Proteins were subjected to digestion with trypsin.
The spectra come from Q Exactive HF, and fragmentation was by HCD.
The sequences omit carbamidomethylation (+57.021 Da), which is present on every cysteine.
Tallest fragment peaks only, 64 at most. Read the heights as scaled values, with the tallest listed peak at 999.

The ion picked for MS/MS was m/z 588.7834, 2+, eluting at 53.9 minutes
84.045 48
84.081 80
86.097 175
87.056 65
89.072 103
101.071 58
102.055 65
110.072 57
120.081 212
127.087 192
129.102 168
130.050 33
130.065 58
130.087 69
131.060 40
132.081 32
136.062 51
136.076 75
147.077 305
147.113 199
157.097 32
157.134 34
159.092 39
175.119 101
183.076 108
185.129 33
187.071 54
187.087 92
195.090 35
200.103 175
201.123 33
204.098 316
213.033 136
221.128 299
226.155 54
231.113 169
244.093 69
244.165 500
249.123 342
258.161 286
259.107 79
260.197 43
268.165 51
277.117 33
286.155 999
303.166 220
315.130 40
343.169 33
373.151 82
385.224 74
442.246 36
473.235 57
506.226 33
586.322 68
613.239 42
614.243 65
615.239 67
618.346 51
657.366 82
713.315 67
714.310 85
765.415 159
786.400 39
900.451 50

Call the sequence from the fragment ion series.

Since the precursor at m/z 588.7834 has charge 2+, its neutral mass is 1175.552 Da.

y series from the C-terminal end, starting value H2O + H+ (19.018):
y1 147.113: +128.095 = K
y2 244.165: +97.052 = P
y4 473.235: +229.070 = a gap that may be D + N (this step gives no order)
y5 586.322: +113.087 = L/I
y6 657.366: +71.044 = A
y7 786.400: +129.034 = E
y8 900.451: +114.051 = N
Spacing between the final y ion and MH+: 276.11 = a gap that may be E + F (this step gives no order)

Combined: [gap 276.11]NEAL[gap 229.070]PK. These steps give only the mass of each gap. L is written for L/I.

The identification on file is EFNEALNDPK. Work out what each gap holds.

The gap of 276.11 is EF, calculated 276.111.
The gap of 229.070 is ND, calculated 229.070.
The peptide's calculated mass is 1175.546 Da.

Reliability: 0.99
Annotation: 147.113 y1 +K | 244.165 y2 +P | 473.235 y4 +ND | 586.322 y5 +L | 657.366 y6 +A | 786.400 y7 +E | 900.451 y8 +N | 277.117 b2 +EF | 129.102 y1-18 | 130.087 y1-17 | 226.155 y2-18 | 259.107 b2-18 | 373.151 b3-18 | 102.055 a1 | 249.123 a2 | 315.130 int(NEA) | 84.045 E-18 immonium | 84.081 K-17 immonium | 86.097 L/I immonium | 87.056 N immonium | 120.081 F immonium